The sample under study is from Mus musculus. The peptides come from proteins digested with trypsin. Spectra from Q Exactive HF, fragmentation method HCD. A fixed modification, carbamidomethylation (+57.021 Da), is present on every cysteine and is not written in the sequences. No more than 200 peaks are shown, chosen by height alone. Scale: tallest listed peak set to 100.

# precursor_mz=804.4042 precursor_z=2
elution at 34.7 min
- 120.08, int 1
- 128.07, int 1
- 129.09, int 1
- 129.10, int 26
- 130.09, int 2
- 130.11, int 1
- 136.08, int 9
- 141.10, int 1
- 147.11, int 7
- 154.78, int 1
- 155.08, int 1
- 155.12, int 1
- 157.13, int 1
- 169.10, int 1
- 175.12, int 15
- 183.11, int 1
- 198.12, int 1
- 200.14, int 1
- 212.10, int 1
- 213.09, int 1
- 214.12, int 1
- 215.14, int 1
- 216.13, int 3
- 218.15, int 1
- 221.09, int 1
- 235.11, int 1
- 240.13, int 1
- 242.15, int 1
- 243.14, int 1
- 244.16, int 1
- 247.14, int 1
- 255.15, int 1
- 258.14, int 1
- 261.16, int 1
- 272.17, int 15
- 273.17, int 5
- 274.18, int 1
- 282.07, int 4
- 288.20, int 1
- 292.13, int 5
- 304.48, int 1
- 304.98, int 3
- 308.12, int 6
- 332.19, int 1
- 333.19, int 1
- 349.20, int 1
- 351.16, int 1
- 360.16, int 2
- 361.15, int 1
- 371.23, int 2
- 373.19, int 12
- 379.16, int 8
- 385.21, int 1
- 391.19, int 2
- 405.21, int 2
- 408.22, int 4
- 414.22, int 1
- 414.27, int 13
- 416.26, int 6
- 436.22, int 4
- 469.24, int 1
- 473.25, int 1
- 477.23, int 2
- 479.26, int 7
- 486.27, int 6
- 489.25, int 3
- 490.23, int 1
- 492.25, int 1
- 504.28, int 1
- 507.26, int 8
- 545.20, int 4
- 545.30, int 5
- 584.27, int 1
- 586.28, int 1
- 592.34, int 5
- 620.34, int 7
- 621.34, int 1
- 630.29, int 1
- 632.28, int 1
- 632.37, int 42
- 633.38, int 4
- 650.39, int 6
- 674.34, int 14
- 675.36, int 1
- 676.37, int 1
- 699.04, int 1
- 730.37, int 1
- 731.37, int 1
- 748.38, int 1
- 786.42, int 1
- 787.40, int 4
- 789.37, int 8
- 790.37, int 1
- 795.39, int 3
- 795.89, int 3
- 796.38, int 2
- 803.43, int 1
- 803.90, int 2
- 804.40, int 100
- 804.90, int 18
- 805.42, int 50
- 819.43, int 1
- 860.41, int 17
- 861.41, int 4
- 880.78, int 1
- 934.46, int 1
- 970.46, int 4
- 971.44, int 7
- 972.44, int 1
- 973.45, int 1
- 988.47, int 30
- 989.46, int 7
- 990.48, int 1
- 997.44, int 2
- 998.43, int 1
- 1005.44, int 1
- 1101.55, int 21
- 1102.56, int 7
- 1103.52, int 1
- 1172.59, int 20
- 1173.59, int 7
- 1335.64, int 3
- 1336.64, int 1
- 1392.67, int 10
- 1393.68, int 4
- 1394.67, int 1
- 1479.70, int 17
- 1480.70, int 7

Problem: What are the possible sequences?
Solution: {"KSGYAIQADEEQLR": "near certain, 99%"}

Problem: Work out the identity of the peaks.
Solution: [(175.12, "y1"), (288.20, "y2"), (416.26, "y3"), (545.30, "y4"), (674.34, "y5"), (789.37, "y6"), (860.41, "y7"), (988.47, "y8"), (1101.55, "y9"), (1172.59, "y10"), (1335.64, "y11"), (1392.67, "y12"), (1479.70, "y13"), (216.13, "b2"), (436.22, "b4"), (507.26, "b5"), (620.34, "b6"), (819.43, "b8"), (934.46, "b9"), (970.46, "y8-H2O"), (971.44, "y8-NH3"), (198.12, "b2-H2O"), (255.15, "b3-H2O"), (489.25, "b5-H2O"), (490.23, "b5-NH3"), (731.37, "b7-NH3"), (408.22, "a4"), (479.26, "a5"), (592.34, "a6"), (795.39, "precursor-H2O²⁺"), (804.40, "precursor²⁺"), (221.09, "int GY"), (235.11, "int YA"), (242.15, "int IQ"), (292.13, "int GYA"), (308.12, "int SGY"), (379.16, "int SGYA"), (405.21, "int GYAI"), (136.08, "immonium Y"), (621.34, "b6 M+1"), (790.37, "y6 M+1"), (795.89, "precursor-H2O²⁺ M+1"), (804.90, "precursor²⁺ M+1"), (861.41, "y7 M+1"), (989.46, "y8 M+1"), (1102.56, "y9 M+1"), (1173.59, "y10 M+1"), (1336.64, "y11 M+1"), (1393.68, "y12 M+1"), (1394.67, "y12 M+2"), (1480.70, "y13 M+1")]